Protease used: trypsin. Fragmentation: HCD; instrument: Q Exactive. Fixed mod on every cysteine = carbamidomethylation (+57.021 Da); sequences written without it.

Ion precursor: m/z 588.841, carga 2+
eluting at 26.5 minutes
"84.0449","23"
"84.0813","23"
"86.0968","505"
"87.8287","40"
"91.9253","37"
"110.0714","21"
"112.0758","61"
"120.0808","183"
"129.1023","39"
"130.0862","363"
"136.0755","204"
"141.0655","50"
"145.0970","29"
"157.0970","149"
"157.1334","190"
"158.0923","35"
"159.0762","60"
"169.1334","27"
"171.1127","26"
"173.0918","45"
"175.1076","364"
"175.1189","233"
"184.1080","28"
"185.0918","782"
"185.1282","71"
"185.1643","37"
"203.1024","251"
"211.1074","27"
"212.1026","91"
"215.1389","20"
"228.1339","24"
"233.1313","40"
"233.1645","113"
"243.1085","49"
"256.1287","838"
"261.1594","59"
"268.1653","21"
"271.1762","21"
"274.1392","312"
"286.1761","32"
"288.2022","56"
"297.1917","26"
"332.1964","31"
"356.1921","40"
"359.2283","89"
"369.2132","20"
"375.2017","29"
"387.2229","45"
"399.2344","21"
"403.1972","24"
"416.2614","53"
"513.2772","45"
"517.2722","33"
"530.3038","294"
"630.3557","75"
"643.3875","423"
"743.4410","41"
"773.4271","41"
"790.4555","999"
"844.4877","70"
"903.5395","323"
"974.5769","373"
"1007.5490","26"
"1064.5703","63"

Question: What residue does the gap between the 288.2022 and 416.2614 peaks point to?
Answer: The gap equals 128.0592 and corresponds to glutamine (Q), which has a residue mass of 128.0586.

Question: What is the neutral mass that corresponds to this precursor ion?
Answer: Applying (m/z − 1.00728) × 2 yields 1175.667 Da.

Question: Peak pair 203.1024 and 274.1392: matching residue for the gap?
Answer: A difference of 71.0368 is observed; it matches alanine (A), residue mass 71.0371.

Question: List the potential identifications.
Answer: TTAIFINQLR (99%)

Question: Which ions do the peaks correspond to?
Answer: 175.1189 = y1, 288.2022 = y2, 416.2614 = y3, 530.3038 = y4, 643.3875 = y5, 790.4555 = y6, 903.5395 = y7, 974.5769 = y8, 203.1024 = b2, 274.1392 = b3, 387.2229 = b4, 158.0923 = y1-NH3, 271.1762 = y2-NH3, 399.2344 = y3-NH3, 513.2772 = y4-NH3, 773.4271 = y6-NH3, 185.0918 = b2-H2O, 256.1287 = b3-H2O, 369.2132 = b4-H2O, 175.1076 = a2, 359.2283 = a4, 145.0970 = int(TA-CO), 157.1334 = int(AI-CO), 173.0918 = int(TA), 185.1282 = int(AI), 228.1339 = int(IN), 233.1645 = int(IF-CO), 243.1085 = int(NQ), 261.1594 = int(IF), 268.1653 = int(TAI-H2O), 286.1761 = int(TAI), 332.1964 = int(AIF), 356.1921 = int(INQ), 375.2017 = int(FIN), 84.0449 = immonium Q-NH3, 86.0968 = immonium L/I, 120.0808 = immonium F

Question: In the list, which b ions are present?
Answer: b2, b3 and b4.

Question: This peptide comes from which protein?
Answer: Protein RecA (recA, A3DEA3, Acetivibrio thermocellus), residues 185 to 194.

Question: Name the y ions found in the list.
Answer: y1, y2, y3, y4, y5, y6, y7 and y8.

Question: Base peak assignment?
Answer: What appears at m/z 790.4555 is y6, namely the last 6 residues (FINQLR), charge 1+.